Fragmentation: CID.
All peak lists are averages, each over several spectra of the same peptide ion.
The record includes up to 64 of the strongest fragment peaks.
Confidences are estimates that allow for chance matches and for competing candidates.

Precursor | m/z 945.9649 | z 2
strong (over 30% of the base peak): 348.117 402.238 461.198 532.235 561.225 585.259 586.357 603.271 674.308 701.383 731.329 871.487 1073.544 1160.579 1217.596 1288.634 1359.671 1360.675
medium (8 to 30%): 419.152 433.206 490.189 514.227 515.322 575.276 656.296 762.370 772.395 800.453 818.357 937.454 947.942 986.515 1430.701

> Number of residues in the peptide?
Residues: 19.

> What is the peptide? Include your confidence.
SEMIAAAGSSDAVDALINR (0.99)

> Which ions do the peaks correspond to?
b3 = 348.117 | y3 = 402.238 | a4 = 433.206 | b4 = 461.198 | b5-H2O = 514.227 | y4 = 515.322 | b5 = 532.235 | a6 = 575.276 | b6-H2O = 585.259 | y5 = 586.357 | b6 = 603.271 | b7-H2O = 656.296 | b7 = 674.308 | y6 = 701.383 | b8 = 731.329 | y16²⁺ = 772.395 | y7 = 800.453 | b9 = 818.357 | y8 = 871.487 | y9 = 986.515 | y10 = 1073.544 | y11 = 1160.579 | y12 = 1217.596 | y13 = 1288.634 | y14 = 1359.671 | y14 M+1 = 1360.675 | y15 = 1430.701

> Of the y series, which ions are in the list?
y3, y4, y5, y6, y7, y8, y9, y10, y11, y12, y13, y14, y15 and y16.

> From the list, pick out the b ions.
b3, b4, b5, b6, b7, b8 and b9.

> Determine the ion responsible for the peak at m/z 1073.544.
What appears at m/z 1073.544 is y10, namely the last 10 residues (SDAVDALINR), charge 1+.